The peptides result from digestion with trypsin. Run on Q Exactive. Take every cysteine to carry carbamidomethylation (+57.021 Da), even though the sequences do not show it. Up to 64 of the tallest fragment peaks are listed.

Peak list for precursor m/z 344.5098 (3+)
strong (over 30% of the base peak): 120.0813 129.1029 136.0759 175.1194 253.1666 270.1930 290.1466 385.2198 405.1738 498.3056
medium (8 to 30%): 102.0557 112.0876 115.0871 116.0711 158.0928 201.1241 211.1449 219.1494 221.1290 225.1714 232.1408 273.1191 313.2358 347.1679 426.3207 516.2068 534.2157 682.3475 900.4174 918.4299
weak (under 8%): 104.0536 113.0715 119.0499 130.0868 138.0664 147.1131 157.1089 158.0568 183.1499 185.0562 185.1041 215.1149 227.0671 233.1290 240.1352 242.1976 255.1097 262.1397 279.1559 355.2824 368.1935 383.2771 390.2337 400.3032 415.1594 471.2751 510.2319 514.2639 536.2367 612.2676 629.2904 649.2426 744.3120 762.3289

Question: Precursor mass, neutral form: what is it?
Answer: 1030.508 Da, i.e. (m/z − 1.00728) × 3.

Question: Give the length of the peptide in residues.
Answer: 8 residues.

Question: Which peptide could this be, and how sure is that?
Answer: IRIDEDDR
Probability correct: 99%

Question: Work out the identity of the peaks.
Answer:
102.0557: imm. E
112.0876: imm. R-NH3
157.1089: y1-H2O
158.0928: y1-NH3
175.1194: y1
242.1976: a2
253.1666: b2-NH3
270.1930: b2
273.1191: y2-NH3
290.1466: y2
355.2824: a3
383.2771: b3
385.2198: internal RID
405.1738: y3
498.3056: b4
514.2639: internal RIDE
516.2068: y4-H2O
534.2157: y4
649.2426: y5
744.3120: y6-H2O
762.3289: y6
900.4174: y7-H2O
918.4299: y7

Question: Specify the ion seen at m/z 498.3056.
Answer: That's b4 at m/z 498.3056, in other words the first 4 residues (IRID), charge 1+.

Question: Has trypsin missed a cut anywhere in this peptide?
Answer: 1, after R2.

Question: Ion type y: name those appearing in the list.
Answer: y1, y2, y3, y4, y5, y6 and y7.